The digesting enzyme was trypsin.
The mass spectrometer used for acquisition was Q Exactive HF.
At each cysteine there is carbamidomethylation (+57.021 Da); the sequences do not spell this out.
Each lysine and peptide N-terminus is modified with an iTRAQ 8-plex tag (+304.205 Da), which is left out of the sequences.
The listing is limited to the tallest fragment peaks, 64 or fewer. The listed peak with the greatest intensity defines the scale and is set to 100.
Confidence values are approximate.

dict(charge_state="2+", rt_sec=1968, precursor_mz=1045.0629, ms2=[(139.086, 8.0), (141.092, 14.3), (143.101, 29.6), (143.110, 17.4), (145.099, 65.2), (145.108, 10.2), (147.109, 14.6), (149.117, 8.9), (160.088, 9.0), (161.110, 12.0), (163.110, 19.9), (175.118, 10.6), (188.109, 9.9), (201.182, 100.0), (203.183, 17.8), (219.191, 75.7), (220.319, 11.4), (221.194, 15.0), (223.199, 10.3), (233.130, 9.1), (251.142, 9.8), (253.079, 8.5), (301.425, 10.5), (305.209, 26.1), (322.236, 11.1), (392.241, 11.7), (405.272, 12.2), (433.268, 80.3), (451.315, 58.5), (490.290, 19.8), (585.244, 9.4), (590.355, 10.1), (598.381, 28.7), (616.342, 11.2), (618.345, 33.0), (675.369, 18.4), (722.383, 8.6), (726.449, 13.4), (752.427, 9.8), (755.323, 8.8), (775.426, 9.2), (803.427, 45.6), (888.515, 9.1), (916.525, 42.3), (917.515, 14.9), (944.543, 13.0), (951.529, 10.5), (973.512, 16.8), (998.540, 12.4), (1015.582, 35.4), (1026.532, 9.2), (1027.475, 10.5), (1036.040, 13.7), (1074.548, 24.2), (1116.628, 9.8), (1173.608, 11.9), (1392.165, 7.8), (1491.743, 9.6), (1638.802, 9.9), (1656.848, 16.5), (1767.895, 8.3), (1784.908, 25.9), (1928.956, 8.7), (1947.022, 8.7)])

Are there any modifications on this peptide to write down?
Negative.

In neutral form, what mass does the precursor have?
With 1.00728 as the proton mass, (m/z − 1.00728) × 2 = 2088.111 Da.

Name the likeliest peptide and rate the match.
QGQGQLVTCSGAFK, 99%

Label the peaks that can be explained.
b1 433.268; y1 451.315; b5 803.427; b6 916.525; b7 1015.582; b3 618.345; y2 598.381; cleaved tag 305.209; y7 1074.548; b2 490.290; b4 675.369; y6 973.512; y13 1656.848; precursor-H2O(2+) 1036.040; y4 726.449; b7-NH3 998.540; a1 405.272; y8 1173.608; a3 590.355; b13 1638.802; b8 1116.628; b12 1491.743; a6 888.515

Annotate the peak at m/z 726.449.
Peak at m/z 726.449, assigned y4: the last 4 residues (GAFK), charge 1+.

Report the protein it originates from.
RSE1/DDB1/CPSF1 first beta-propeller domain-containing protein (C7M84_008998, A0A423T845), residues 353 to 366.

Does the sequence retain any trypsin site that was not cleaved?
None present.

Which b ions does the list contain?
b1, b2, b3, b4, b5, b6, b7, b8, b12 and b13.